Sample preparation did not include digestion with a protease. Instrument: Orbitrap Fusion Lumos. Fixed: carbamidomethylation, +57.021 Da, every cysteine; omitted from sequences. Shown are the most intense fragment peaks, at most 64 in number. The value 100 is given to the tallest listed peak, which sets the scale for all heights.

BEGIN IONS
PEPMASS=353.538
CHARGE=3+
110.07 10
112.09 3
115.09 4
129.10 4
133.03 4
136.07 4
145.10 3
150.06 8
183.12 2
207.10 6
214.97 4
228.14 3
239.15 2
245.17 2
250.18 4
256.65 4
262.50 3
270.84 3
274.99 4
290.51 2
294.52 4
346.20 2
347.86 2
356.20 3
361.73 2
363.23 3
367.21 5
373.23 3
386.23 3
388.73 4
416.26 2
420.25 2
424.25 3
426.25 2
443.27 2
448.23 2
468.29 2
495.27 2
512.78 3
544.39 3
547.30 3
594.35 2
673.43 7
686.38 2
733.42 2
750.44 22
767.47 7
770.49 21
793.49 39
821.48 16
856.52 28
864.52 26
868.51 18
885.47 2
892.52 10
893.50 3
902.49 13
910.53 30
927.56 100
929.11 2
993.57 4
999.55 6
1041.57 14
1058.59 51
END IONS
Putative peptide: RAQRVRAAM (0.99)
Elemental formula: C42H79N19O11S | Monoisotopic mass: 1057.5927 Da | Bonds covered: 7 of 8 | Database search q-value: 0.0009 | From protein: Catenin beta-1 (CTNNB1, P35222) | Residues: 90-98 | Residues the ladder does not order: none
Identified fragments: 112.09 imm R-NH3 | 150.06 y(1)+ | 228.14 b(2)+ | 256.65 b(4)++ | 347.86 p-NH3+++ | 356.20 b(3)+ | 448.23 y(4)+ | 495.27 b(4)-NH3+ | 547.30 y(5)+ | 594.35 b(5)-NH3+ | 686.38 y(6)-NH3+ | 750.44 b(6)-NH3+ | 767.47 b(6)+ | 821.48 b(7)-NH3+ | 885.47 y(8)-NH3+ | 892.52 b(8)-NH3+ | 902.49 y(8)+ | 1058.59 p+